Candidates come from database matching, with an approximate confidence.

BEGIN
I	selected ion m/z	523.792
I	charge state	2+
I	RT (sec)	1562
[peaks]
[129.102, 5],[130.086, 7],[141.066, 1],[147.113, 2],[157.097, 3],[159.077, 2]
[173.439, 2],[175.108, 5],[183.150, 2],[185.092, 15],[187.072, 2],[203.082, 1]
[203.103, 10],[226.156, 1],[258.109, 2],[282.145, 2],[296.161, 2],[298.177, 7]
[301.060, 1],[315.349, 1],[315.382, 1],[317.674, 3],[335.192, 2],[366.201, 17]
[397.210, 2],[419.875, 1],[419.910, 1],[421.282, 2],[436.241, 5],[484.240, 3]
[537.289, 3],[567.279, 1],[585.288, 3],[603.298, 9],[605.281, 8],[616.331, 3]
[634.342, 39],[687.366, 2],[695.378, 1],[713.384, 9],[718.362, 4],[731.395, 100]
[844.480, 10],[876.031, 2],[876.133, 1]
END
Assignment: TTLPPTTSTK (near certain)
Formula: C45H79N11O17
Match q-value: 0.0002
Source protein: Keratinocyte-associated transmembrane protein 2 (KCT2, Q8NC54)
Protein's organism: Homo sapiens
Measured neutral mass: 1045.569 Da
Identified fragments:
| m/z | ion |
|---|---|
| 129.102 | y1-H2O+ |
| 130.086 | y1-NH3+ |
| 147.113 | y1+ |
| 175.108 | a2+ |
| 185.092 | b2-H2O+ |
| 203.103 | b2+ |
| 296.161 | int(PPT) |
| 298.177 | b3-H2O+ |
| 317.674 | y6++ |
| 335.192 | y3+ |
| 366.201 | y7++ |
| 397.210 | int(PPTT) |
| 436.241 | y4+ |
| 484.240 | int(PPTTS) |
| 537.289 | y5+ |
| 585.288 | int(PPTTST) |
| 616.331 | y6-H2O+ |
| 634.342 | y6+ |
| 713.384 | y7-H2O+ |
| 731.395 | y7+ |
| 844.480 | y8+ |

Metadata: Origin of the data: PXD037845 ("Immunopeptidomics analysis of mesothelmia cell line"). The biological source of the sample is Homo sapiens. The experiment did not involve protease digestion of the sample. Recorded on Orbitrap Fusion.